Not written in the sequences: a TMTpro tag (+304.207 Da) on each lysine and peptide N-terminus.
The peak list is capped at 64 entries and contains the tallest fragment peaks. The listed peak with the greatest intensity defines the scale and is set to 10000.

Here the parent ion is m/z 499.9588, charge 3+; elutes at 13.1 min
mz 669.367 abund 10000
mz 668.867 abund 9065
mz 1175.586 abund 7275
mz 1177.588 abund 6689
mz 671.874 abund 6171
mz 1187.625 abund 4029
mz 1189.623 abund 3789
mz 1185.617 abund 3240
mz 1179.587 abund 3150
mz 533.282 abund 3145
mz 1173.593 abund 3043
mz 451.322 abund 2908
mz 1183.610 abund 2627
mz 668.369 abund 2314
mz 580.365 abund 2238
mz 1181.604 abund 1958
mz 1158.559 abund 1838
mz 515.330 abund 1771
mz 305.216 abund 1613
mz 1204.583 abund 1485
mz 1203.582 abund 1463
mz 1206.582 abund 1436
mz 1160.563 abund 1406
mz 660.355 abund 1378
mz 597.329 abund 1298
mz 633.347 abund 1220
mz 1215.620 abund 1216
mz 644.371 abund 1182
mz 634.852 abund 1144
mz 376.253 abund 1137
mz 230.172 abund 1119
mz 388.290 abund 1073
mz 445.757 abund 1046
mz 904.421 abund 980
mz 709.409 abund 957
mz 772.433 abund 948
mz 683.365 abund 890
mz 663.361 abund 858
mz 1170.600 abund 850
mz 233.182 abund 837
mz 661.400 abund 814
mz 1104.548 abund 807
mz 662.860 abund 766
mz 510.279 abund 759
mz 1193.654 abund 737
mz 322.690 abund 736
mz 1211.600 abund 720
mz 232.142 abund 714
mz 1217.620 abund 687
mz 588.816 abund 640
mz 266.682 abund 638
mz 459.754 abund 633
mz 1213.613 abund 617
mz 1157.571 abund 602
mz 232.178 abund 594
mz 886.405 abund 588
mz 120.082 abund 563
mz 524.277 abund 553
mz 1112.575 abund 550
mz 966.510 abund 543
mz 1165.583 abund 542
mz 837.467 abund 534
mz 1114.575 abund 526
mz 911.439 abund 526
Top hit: AREQEEK
Confidence in the match: fairly confident
Modifications: only the fixed ones; Monoisotopic mass: 1496.8444 Da; Intensity explained: 15%; Cleavages seen: 6 of 6; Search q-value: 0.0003
Peak labels: {"451.322": "y1", "580.365": "y2", "515.330": "b2-17", "305.216": "intact tag", "644.371": "b3-17", "376.253": "b1", "709.409": "y3", "772.433": "b4-17", "661.400": "b3", "322.690": "b3-17(2+)", "266.682": "b2(2+)", "459.754": "b5(2+)", "524.277": "b6(2+)", "966.510": "y5", "837.467": "y4"}

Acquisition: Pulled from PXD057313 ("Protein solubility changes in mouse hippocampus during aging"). Organism(s): Mus musculus. Proteolysis: trypsin. Spectra from Orbitrap Exploris 480, fragmentation method HCD.